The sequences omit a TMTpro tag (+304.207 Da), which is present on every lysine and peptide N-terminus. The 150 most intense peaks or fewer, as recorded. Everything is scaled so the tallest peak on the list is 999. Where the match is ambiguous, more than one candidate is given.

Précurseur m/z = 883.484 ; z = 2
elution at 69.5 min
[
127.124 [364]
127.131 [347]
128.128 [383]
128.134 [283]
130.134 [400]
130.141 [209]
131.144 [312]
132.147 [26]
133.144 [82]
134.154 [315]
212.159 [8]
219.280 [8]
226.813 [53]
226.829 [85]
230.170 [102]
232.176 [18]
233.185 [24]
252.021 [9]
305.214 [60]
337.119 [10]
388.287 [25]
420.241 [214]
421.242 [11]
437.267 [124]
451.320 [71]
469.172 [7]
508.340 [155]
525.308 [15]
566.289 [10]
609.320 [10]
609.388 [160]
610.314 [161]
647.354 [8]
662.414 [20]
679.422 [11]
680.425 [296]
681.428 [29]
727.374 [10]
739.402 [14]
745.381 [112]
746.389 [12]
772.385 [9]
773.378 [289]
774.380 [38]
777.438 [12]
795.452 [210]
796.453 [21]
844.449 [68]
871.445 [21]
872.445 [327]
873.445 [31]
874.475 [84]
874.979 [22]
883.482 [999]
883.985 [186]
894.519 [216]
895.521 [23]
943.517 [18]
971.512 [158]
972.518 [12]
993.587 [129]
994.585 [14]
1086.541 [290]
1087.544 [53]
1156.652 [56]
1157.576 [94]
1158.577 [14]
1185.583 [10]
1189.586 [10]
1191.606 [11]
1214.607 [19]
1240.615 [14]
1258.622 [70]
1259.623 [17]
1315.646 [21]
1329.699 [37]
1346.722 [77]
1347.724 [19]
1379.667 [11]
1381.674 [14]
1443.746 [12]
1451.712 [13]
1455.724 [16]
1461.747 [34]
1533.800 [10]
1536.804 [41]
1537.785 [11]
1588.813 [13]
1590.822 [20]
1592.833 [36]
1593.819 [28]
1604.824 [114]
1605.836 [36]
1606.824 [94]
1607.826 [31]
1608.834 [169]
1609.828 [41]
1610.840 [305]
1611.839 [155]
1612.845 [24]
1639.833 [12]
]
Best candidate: DW(+3.99)YVVDATGK
Est. probability: 90%
Chemical formula: C68[13C]14H126N14[15N]4O24; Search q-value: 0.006
Annotation:
451.320 y1
508.340 y2
609.388 y3
680.425 y4
795.452 y5
894.519 y6
993.587 y7
1156.652 y8
1346.722 y9
420.241 b1
610.314 b2
773.378 b3
872.445 b4
971.512 b5
1086.541 b6
1157.576 b7
1258.622 b8
1315.646 b9
662.414 y4-18
777.438 y5-18
1329.699 y9-17
1240.615 b8-18
745.381 a3
844.449 a4
943.517 a5
874.475 p-18(2+)
883.482 p(2+)
305.214 whole tag
127.124 tag reporter
127.131 tag reporter
128.128 tag reporter
128.134 tag reporter
130.134 tag reporter
130.141 tag reporter
131.144 tag reporter
132.147 tag reporter
133.144 tag reporter
134.154 tag reporter
421.242 b1+i
681.428 y4+i
746.389 a3+i
774.380 b3+i
796.453 y5+i
873.445 b4+i
874.979 p-18(2+)+i
883.985 p(2+)+i
895.521 y6+i
972.518 b5+i
994.585 y7+i
1087.544 b6+i
1158.577 b7+i
1259.623 b8+i
1347.724 y9+i

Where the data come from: The protease used was trypsin. Data acquired on Orbitrap Fusion Lumos.